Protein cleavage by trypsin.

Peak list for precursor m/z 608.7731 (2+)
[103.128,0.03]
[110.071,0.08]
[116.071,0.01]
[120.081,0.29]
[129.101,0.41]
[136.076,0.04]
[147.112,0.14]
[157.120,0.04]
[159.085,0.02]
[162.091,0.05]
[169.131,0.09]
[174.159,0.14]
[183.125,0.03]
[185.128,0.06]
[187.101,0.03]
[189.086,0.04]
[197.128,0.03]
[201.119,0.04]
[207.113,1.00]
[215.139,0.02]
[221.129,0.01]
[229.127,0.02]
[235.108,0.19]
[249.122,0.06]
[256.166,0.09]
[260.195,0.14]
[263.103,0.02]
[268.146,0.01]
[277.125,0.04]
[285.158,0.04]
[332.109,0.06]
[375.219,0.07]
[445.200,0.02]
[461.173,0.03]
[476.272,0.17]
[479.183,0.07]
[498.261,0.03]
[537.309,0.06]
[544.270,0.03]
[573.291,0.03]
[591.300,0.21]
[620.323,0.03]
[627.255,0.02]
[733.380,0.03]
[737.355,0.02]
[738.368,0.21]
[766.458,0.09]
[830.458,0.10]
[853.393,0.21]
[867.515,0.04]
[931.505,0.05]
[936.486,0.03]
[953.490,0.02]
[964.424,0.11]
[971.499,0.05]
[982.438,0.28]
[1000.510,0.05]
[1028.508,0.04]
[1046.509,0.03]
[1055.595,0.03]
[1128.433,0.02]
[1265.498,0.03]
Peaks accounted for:
y(1) +K: 147.112
y(2) +L: 260.195
y(3) +D: 375.219
y(4) +T: 476.272
y(5) +N[+0.9840]: 591.300
y(6) +F: 738.368
y(7) +D: 853.393
y(8) +E: 982.438
b(2) +SF: 235.108
b(4) +ED: 479.183
y(1)-H2O: 129.101
y(5)-H2O: 573.291
y(8)-H2O: 964.424
b(4)-H2O: 461.173
a(2): 207.113
internal DF: 263.103
internal N[+0.9840]TD: 332.109
immonium F: 120.081
Peptide: SFEDFN[+0.9840]TDLK
Conf.: 99%
Could also be: none close
PTMs: deamidation on N6 | Calculated monoisotopic mass: 1215.5295 Da | Precursor mass error: +1.7 ppm | Intensity explained: 66% | Bonds covered: 8 of 9 | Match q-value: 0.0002 | Observed mass: 1215.532 Da | Residues the ladder does not order: S1-F2